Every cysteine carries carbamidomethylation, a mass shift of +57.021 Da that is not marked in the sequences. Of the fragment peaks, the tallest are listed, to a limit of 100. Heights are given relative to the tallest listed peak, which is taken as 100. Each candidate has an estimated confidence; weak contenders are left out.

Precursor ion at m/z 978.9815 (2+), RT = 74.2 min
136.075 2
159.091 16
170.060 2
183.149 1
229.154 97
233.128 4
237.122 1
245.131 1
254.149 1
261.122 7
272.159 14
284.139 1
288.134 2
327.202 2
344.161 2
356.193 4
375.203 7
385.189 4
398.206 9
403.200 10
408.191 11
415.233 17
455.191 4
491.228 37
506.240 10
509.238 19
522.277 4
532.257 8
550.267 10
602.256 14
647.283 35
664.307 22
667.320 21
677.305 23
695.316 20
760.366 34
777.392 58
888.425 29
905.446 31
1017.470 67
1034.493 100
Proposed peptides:
1. SALMFNLQEPYFTWPL | 99%
Formula: C95H133N19O24S | Monoisotopic mass: 1955.9492 Da | Precursor error: -0.4 ppm | Intensity explained: 84% | Bonds covered: 9 of 15 | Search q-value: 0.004 | Protein match: Maltose/maltodextrin-binding periplasmic protein (malE, P0AEX9) | Peptide ends: one end was not made by the enzyme | Order not shown by the fragments: S1-L3, P10-T13, P15-L16
Ions assigned:
136.08: immonium Y
159.09: immonium W
229.15: y2
233.13: internal PY-CO
245.13: internal LM
254.15: b3-H2O
261.12: internal PY
272.16: b3
284.14: internal WP
288.13: internal TW
356.19: internal NLQ
375.20: a4
385.19: b4-H2O
403.20: b4
408.19: internal PYF
415.23: y3
506.24: internal LMFN
509.24: internal PYFT
532.26: b5-H2O
550.27: b5
647.28: b6-NH3
664.31: b6
695.32: internal PYFTW
760.37: b7-NH3
777.39: b7
888.43: b8-NH3
905.45: b8
1017.47: b9-NH3
1034.49: b9

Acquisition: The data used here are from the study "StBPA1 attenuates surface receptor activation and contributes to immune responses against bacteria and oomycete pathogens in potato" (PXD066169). Organism of origin: Solanum tuberosum. Recorded for this sample: material: recombinant protein (GST-StBPA) in vitro kinase reaction; treatment: MBP-StBAK1 kinase domain. Digestion enzyme: trypsin. Spectra were acquired on Q Exactive.